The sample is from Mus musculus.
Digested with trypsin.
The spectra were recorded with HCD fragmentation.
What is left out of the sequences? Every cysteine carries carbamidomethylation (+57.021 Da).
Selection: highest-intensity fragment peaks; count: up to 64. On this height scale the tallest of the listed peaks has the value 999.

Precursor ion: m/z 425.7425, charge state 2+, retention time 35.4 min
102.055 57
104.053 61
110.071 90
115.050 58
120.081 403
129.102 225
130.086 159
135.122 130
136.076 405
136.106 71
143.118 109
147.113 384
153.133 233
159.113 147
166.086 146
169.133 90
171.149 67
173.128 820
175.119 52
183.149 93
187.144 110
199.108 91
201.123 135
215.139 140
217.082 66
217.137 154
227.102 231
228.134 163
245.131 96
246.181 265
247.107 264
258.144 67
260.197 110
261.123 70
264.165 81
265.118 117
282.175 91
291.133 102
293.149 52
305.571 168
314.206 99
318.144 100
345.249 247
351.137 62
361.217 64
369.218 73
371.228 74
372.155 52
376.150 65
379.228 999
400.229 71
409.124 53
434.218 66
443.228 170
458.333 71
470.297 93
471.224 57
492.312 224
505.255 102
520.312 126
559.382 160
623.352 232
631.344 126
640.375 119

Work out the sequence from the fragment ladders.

The precursor ion at m/z 425.7425 carries charge 2+, so its neutral mass is 849.470 Da.

From a start of water plus a proton (19.018), the y ions read from the C-terminal end:
y1 153.133: +134.115 = K(+6.02)
y2 282.175: +129.042 = E
y3 379.228: +97.053 = P
y4 492.312: +113.084 = L/I
y5 623.352: +131.040 = M
From the last y ion up to MH+: 227.13 = possibly A + R, or L/I + N, or Q + V

Reading the b ions from the N-terminus, with a proton (1.007) as the start:
b ion 115.050: +114.043 = perhaps N, or G + G
b ion 228.134: +113.084 = L/I

That gives (114.043 Da)LMLPEK[Label:13C(6)]; these steps do not settle the rest. L stands for leucine or isoleucine, which have the same mass.

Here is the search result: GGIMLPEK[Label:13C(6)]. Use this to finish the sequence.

GG accounts for the 114.043 gap (calc. 114.043).
Its calculated mass is 849.473 Da, and the precursor gives 849.470.

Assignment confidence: 0.99
Identified fragments: 153.133: y1 | 282.175: y2 | 379.228: y3 | 492.312: y4 | 623.352: y5 | 115.050: b2 | 228.134: b3 | 135.122: y1-H2O | 136.106: y1-NH3 | 264.165: y2-H2O | 361.217: y3-H2O | 471.224: internal-MLPE | 102.055: immonium E | 104.053: immonium M